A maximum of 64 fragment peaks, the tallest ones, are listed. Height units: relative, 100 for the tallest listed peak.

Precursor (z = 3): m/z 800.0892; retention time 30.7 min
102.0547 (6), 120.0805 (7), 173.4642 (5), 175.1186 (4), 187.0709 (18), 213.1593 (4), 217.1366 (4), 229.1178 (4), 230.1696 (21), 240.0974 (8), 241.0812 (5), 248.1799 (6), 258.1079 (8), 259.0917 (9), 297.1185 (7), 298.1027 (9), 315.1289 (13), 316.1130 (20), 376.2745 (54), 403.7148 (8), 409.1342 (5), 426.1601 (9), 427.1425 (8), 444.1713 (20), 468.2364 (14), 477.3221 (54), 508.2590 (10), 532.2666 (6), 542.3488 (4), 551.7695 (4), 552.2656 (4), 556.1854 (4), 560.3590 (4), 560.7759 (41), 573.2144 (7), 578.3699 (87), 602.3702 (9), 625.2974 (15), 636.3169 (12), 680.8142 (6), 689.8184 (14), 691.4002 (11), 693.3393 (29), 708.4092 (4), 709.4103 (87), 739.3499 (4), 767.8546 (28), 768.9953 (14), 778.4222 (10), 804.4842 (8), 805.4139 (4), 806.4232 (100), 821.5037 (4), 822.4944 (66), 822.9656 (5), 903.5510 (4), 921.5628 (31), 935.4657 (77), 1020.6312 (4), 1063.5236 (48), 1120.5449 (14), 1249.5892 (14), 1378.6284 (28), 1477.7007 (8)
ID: [+229.1629]-YDQGIEQGEEVVLMTTK[+229.1629]
Confidence: very strong, 99%
Not ruled out: nothing close
Chemical formula: C99[13C]8H174N22[15N]2O35S; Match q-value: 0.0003; Species: Chaetomium thermophilum; Order taken from the database: Y1-D2
Assigned peaks:
| m/z | ion |
|---|---|
| 102.0547 | Imm-E |
| 187.0709 | int(GE) |
| 213.1593 | int(VL) |
| 229.1178 | int(EV) |
| 230.1696 | intact tag |
| 240.0974 | int(EQ-H2O) |
| 241.0812 | int(EE-H2O) |
| 258.1079 | int(EQ) |
| 259.0917 | int(EE) |
| 297.1185 | int(EQG-H2O) |
| 298.1027 | int(GEE-H2O) |
| 315.1289 | int(EQG) |
| 316.1130 | int(GEE) |
| 376.2745 | y1 |
| 444.1713 | int(EQGE) |
| 477.3221 | y2 |
| 508.2590 | b2 |
| 560.3590 | y3-H2O |
| 578.3699 | y3 |
| 636.3169 | b3 |
| 691.4002 | y4-H2O |
| 693.3393 | b4 |
| 709.4103 | y4 |
| 804.4842 | y5-H2O |
| 806.4232 | b5 |
| 822.4944 | y5 |
| 903.5510 | y6-H2O |
| 921.5628 | y6 |
| 935.4657 | b6 |
| 1020.6312 | y7 |
| 1063.5236 | b7 |
| 1120.5449 | b8 |
| 1249.5892 | b9 |
| 1378.6284 | b10 |
| 1477.7007 | b11 |

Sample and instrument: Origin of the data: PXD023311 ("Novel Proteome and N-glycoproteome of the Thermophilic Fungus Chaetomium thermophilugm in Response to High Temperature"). Sampled organism(s): Thermochaetoides thermophila. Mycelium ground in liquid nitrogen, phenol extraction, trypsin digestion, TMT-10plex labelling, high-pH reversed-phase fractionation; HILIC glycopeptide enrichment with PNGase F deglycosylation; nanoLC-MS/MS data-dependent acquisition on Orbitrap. The digesting enzyme was trypsin. Instrument: Q Exactive Plus; fragmentation: HCD.